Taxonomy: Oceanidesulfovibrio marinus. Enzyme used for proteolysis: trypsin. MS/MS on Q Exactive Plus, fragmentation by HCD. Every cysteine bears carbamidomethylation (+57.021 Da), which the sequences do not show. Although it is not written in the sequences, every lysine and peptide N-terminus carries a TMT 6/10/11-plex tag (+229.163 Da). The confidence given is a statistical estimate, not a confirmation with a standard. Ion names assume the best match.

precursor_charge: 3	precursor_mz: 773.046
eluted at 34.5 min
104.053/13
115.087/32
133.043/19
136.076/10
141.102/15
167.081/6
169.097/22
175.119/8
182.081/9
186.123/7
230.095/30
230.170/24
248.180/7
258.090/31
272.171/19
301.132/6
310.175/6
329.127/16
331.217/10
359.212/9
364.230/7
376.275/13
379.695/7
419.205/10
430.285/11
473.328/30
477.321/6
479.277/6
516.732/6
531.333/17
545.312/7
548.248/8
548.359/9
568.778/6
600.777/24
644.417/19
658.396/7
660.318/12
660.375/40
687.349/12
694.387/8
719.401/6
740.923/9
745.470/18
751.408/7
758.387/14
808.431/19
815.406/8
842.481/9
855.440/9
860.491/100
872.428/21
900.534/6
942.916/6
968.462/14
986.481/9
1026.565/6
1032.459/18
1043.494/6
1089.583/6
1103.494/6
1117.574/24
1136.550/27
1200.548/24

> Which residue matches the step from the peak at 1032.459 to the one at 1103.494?
Between the peaks lies a gap of 71.035, matching alanine (A), for which the residue mass is 71.037.

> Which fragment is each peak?
175.119: y1 | 272.171: y2 | 419.205: y3 | 548.248: y4 | 758.387: y6 | 379.695: y6 2+ | 815.406: y7 | 872.428: y8 | 1032.459: y9 | 516.732: y9 2+ | 1103.494: y10 | 1200.548: y11 | 600.777: y11 2+ | 331.217: b1 | 430.285: b2 | 531.333: b3 | 644.417: b4 | 745.470: b5 | 860.491: b6 | 1117.574: b8 | 694.387: y6-CH4SO | 751.408: y7-CH4SO | 808.431: y8-CH4SO | 968.462: y9-CH4SO | 1136.550: y11-CH4SO | 568.778: y11-CH4SO 2+ | 842.481: b6-H2O | 1089.583: a8 | 141.102: PA-CO internal | 169.097: PA internal | 230.095: PC-CO internal | 258.090: PC internal | 329.127: CPA internal | 104.053: immonium M | 133.043: immonium C(cam) | 230.170: tag ion

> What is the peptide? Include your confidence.
TVTLTDPCPACGGPIEM[+15.9949]PR (99%)